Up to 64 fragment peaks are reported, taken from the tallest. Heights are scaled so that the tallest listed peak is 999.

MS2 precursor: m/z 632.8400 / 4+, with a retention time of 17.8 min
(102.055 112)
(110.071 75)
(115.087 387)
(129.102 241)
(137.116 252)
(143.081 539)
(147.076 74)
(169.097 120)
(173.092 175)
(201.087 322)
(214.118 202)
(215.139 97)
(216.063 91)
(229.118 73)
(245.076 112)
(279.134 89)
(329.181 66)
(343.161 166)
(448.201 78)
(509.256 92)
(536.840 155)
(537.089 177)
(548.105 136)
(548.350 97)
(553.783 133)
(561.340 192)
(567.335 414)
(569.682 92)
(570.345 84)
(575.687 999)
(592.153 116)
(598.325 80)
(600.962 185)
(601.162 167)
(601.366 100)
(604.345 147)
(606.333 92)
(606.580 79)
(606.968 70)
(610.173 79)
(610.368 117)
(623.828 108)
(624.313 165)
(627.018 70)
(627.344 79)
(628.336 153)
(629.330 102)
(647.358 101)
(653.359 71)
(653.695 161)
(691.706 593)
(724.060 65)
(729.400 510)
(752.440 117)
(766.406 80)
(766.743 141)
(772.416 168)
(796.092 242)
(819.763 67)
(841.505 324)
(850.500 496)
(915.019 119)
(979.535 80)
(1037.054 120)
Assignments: 752.440 (y13++) | 850.500 (y15++ +PV) | 567.335 (y15+++) | 915.019 (y16++ +E) | 979.535 (y17++ +E) | 653.359 (y17+++) | 1037.054 (y18++ +D) | 691.706 (y18+++) | 729.400 (y19+++ +I) | 772.416 (y20+++ +E) | 796.092 (y21+++ +A) | 143.081 (b2 +AA) | 214.118 (b3 +A) | 343.161 (b4 +E) | 115.087 (a2) | 628.336 (precursor-H2O++++) | 173.092 (int(AE-CO)) | 201.087 (int(AE)) | 229.118 (int(ID)) | 245.076 (int(DE)) | 102.055 (imm E) | 653.695 (y17+++ 13C)
Call: AAAEIDEEPVSKAKQSRSEKKAR
Posterior probability: 90%
Other candidates: nothing close
Modified residues: none
Formula: C105H182N34O38
Calculated monoisotopic mass: 2527.3354 Da
Share of listed intensity explained: 48%
Backbone bonds with an ion: 8 of 22
Protein: Nascent polypeptide-associated complex subunit alpha (NACA, Q13765)
Observed mass: 2527.331 Da

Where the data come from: Taxon: Homo sapiens. The fragmentation method was HCD.